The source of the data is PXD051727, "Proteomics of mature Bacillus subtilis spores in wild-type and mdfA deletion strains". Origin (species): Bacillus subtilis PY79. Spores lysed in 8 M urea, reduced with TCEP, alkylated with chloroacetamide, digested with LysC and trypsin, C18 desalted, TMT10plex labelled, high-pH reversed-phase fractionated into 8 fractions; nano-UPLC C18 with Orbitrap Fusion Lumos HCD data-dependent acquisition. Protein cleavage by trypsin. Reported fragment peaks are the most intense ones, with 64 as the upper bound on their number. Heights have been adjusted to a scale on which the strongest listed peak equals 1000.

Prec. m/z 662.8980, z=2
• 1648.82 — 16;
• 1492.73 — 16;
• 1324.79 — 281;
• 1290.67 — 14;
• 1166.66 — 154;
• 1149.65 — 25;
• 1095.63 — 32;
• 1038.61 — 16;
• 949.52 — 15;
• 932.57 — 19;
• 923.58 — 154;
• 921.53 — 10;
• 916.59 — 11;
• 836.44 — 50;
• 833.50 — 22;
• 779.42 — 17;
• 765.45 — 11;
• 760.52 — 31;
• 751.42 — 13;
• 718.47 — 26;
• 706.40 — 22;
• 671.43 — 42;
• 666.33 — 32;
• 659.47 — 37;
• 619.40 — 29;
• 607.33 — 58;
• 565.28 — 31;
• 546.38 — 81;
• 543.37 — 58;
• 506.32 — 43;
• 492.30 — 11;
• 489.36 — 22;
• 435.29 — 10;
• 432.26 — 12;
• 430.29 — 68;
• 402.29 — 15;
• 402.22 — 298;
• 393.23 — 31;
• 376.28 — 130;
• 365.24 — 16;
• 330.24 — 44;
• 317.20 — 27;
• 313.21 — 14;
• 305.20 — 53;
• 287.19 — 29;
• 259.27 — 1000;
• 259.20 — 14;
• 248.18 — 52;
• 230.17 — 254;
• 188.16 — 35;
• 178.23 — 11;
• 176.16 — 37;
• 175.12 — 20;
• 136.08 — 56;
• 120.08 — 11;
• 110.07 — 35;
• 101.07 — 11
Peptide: (+229.16)-GN(+0.98)YTLGIK(+229.16)
Probability correct: 0.99
Other contenders: none
Elemental formula: C55[13C]8H103N11[15N]2O17
Precursor mass error: +0.8 ppm
Share of listed intensity explained: 44%
Protein's organism: Bacillus subtilis
Observed mass: 1323.781 Da
Order not fixed by the main ion series: none
Fragment matches: y1 = 376.28 | y2 = 489.36 | y3 = 546.38 | y4 = 659.47 | y4^2 = 330.24 | y5 = 760.52 | y6 = 923.58 | y7 = 1038.61 | b1 = 287.19 | b2 = 402.22 | b3 = 565.28 | b4 = 666.33 | b5 = 779.42 | b6 = 836.44 | b7 = 949.52 | a1 = 259.20 | a5 = 751.42 | a7 = 921.53 | precursor = 1324.79 | Imm-Y = 136.08 | tag ion = 230.17